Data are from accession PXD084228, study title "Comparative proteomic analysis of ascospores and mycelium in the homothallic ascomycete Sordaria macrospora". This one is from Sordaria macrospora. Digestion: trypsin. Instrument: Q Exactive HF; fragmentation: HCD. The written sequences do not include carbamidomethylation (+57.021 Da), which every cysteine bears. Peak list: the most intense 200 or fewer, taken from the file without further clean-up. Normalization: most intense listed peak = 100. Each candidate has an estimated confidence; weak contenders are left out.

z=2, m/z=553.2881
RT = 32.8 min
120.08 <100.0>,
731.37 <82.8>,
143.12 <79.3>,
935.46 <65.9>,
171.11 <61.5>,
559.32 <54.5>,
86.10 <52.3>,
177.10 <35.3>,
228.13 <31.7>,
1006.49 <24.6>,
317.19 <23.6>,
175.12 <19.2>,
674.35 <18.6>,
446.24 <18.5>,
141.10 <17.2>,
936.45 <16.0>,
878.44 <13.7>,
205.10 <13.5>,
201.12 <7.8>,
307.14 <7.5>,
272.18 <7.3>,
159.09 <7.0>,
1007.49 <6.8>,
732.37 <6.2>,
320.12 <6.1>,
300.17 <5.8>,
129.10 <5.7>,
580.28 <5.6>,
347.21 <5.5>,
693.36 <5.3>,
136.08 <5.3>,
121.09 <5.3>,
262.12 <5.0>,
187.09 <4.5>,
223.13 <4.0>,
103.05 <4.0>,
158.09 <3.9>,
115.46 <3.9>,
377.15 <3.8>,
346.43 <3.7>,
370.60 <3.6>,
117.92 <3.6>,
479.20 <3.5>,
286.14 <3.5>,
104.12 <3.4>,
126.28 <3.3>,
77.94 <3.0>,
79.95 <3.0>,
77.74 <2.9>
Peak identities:
- 86.10: imm L/I
- 120.08: imm F
- 121.09: imm F 13C
- 143.12: a(2)
- 158.09: y(1)-NH3
- 171.11: b(2)
- 175.12: y(1)
- 177.10: GF-CO internal
- 205.10: GF internal
- 228.13: b(3)
- 262.12: GFG internal
- 317.19: y(3)
- 320.12: FGD internal
- 377.15: GFGD internal
- 446.24: y(4)
- 559.32: y(5)
- 674.35: y(6)
- 731.37: y(7)
- 732.37: y(7) 13C
- 878.44: y(8)
- 935.46: y(9)
- 936.45: y(9) 13C
- 1006.49: y(10)
- 1007.49: y(10) 13C
Sequence: VAGFGDLEAAR 0.99
Modified residues: none
Elemental formula: C48H76N14O16
Error: +4.8 ppm
Share of listed intensity explained: 85%
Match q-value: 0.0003
Protein match: Aldolase (SMACR_07611, A0A8S9A0F1)
Organism: Sordaria macrospora
Measured neutral mass: 1104.562 Da